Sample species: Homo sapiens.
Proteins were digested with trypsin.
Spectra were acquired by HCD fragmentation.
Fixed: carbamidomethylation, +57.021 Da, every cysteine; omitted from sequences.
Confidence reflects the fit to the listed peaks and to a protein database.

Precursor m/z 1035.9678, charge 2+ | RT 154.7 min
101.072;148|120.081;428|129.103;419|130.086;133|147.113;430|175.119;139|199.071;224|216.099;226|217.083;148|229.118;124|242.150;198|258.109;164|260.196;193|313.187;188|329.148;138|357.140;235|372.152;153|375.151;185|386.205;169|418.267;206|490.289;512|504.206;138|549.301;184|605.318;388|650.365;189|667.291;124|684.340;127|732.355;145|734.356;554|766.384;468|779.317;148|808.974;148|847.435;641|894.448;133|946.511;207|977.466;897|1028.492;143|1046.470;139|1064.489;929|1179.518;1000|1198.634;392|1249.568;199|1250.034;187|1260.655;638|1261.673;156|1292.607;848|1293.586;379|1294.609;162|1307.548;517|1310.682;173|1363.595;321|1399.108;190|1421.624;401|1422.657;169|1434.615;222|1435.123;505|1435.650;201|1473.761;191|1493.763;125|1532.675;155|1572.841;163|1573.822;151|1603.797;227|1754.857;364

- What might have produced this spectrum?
  * SASEFQELDSPDDTMGTIK - confident

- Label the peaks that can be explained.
  101.072: immonium Q; 120.081: immonium F; 129.103: y1-H2O; 130.086: y1-NH3; 147.113: y1; 260.196: y2; 357.140: b4-H2O; 375.151: b4; 418.267: y4; 504.206: b5-H2O; 549.301: y5; 650.365: y6; 779.317: b7; 977.466: y9; 1046.470: y10-H2O; 1064.489: y10; 1179.518: y11; 1292.607: y12; 1421.624: y13; 1532.675: y14-NH3

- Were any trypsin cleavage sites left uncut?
  No, none.

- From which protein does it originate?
  Mitogen-activated protein kinase kinase kinase kinase 2 (MAP4K2, Q12851), residues 385 to 403.

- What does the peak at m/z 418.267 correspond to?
  The ion y4 gives the peak at m/z 418.267; it corresponds to the last 4 residues (GTIK), charge 1+.